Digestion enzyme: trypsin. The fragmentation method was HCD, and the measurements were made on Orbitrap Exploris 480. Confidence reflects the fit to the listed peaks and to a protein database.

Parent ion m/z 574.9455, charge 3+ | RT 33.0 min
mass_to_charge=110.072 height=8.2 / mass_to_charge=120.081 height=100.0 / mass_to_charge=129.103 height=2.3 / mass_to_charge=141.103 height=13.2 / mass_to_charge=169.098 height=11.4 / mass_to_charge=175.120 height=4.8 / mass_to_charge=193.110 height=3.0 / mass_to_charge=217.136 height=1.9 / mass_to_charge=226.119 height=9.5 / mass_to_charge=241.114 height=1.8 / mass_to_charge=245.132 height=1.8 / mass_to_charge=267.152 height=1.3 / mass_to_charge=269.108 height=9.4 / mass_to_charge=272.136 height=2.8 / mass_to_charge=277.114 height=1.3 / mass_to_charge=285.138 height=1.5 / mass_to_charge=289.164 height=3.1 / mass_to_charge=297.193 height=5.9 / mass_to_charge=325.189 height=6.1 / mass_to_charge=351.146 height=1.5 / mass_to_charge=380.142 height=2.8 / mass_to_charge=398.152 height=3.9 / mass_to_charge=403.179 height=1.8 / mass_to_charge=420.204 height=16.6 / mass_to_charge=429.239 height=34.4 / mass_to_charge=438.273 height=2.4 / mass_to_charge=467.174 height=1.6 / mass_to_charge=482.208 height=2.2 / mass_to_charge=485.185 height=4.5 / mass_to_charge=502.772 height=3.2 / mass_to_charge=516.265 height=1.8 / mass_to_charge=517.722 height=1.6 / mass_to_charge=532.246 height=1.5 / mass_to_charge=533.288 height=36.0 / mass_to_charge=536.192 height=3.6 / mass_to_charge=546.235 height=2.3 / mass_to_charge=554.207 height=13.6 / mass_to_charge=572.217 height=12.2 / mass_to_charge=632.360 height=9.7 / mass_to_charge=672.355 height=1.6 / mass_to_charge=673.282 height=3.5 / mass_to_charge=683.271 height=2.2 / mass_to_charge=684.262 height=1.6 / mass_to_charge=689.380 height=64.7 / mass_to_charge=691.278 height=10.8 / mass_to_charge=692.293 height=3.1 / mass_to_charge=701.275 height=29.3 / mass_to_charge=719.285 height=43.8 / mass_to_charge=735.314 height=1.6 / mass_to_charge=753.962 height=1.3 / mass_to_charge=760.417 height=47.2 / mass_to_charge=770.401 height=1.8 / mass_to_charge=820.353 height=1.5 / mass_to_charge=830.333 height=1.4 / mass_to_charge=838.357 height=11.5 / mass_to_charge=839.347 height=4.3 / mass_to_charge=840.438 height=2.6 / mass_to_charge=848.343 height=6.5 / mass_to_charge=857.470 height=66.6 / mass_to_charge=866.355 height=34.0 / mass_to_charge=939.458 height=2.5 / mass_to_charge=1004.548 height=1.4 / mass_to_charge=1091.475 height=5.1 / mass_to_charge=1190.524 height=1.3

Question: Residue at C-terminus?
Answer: R = arginine.

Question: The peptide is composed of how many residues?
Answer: 15 residues long.

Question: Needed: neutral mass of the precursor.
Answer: 1721.815 Da, i.e. (m/z − 1.00728) × 3.

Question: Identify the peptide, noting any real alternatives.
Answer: {"HMESSFFPAGVIMNR": "confident, 99%"}

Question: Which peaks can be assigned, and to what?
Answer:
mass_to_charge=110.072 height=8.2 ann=immonium H / mass_to_charge=120.081 height=100.0 ann=immonium F / mass_to_charge=129.103 height=2.3 ann=? / mass_to_charge=141.103 height=13.2 ann=PA-CO internal / mass_to_charge=169.098 height=11.4 ann=PA internal / mass_to_charge=175.120 height=4.8 ann=y1 / mass_to_charge=193.110 height=3.0 ann=? / mass_to_charge=217.136 height=1.9 ann=FP-CO internal / mass_to_charge=226.119 height=9.5 ann=PAG internal / mass_to_charge=241.114 height=1.8 ann=a2 / mass_to_charge=245.132 height=1.8 ann=FP internal / mass_to_charge=267.152 height=1.3 ann=y4++ / mass_to_charge=269.108 height=9.4 ann=b2 / mass_to_charge=272.136 height=2.8 ann=y2-NH3 / mass_to_charge=277.114 height=1.3 ann=? / mass_to_charge=285.138 height=1.5 ann=? / mass_to_charge=289.164 height=3.1 ann=y2 / mass_to_charge=297.193 height=5.9 ann=? / mass_to_charge=325.189 height=6.1 ann=PAGV internal / mass_to_charge=351.146 height=1.5 ann=? / mass_to_charge=380.142 height=2.8 ann=b3-H2O / mass_to_charge=398.152 height=3.9 ann=b3 / mass_to_charge=403.179 height=1.8 ann=y3-NH3 / mass_to_charge=420.204 height=16.6 ann=y3 / mass_to_charge=429.239 height=34.4 ann=y8++ / mass_to_charge=438.273 height=2.4 ann=PAGVI internal / mass_to_charge=467.174 height=1.6 ann=b4-H2O / mass_to_charge=482.208 height=2.2 ann=b8++ / mass_to_charge=485.185 height=4.5 ann=b4 / mass_to_charge=502.772 height=3.2 ann=y9++ / mass_to_charge=516.265 height=1.8 ann=y4-NH3 / mass_to_charge=517.722 height=1.6 ann=b9++ / mass_to_charge=532.246 height=1.5 ann=? / mass_to_charge=533.288 height=36.0 ann=y4 / mass_to_charge=536.192 height=3.6 ann=? / mass_to_charge=546.235 height=2.3 ann=b10++ / mass_to_charge=554.207 height=13.6 ann=b5-H2O / mass_to_charge=572.217 height=12.2 ann=b5 / mass_to_charge=632.360 height=9.7 ann=y5 / mass_to_charge=672.355 height=1.6 ann=y6-NH3 / mass_to_charge=673.282 height=3.5 ann=? / mass_to_charge=683.271 height=2.2 ann=? / mass_to_charge=684.262 height=1.6 ann=? / mass_to_charge=689.380 height=64.7 ann=y6 / mass_to_charge=691.278 height=10.8 ann=? / mass_to_charge=692.293 height=3.1 ann=? / mass_to_charge=701.275 height=29.3 ann=b6-H2O / mass_to_charge=719.285 height=43.8 ann=b6 / mass_to_charge=735.314 height=1.6 ann=? / mass_to_charge=753.962 height=1.3 ann=? / mass_to_charge=760.417 height=47.2 ann=y7 / mass_to_charge=770.401 height=1.8 ann=? / mass_to_charge=820.353 height=1.5 ann=? / mass_to_charge=830.333 height=1.4 ann=? / mass_to_charge=838.357 height=11.5 ann=a7 / mass_to_charge=839.347 height=4.3 ann=? / mass_to_charge=840.438 height=2.6 ann=y8-NH3 / mass_to_charge=848.343 height=6.5 ann=b7-H2O / mass_to_charge=857.470 height=66.6 ann=y8 / mass_to_charge=866.355 height=34.0 ann=b7 / mass_to_charge=939.458 height=2.5 ann=? / mass_to_charge=1004.548 height=1.4 ann=y9 / mass_to_charge=1091.475 height=5.1 ann=b10 / mass_to_charge=1190.524 height=1.3 ann=b11

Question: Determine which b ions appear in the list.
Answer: b2, b3, b4, b5, b6, b7, b8, b9, b10 and b11.

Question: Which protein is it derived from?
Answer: Periplasmic [NiFe] hydrogenase large subunit (C3Y92_13770, A0A4V0YR16, Solidesulfovibrio carbinolicus), residues 305 to 319.

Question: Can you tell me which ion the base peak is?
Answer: m/z 120.081 is identified as immonium F, representing the immonium ion of phenylalanine.

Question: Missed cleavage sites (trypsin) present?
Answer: Missed sites: 0.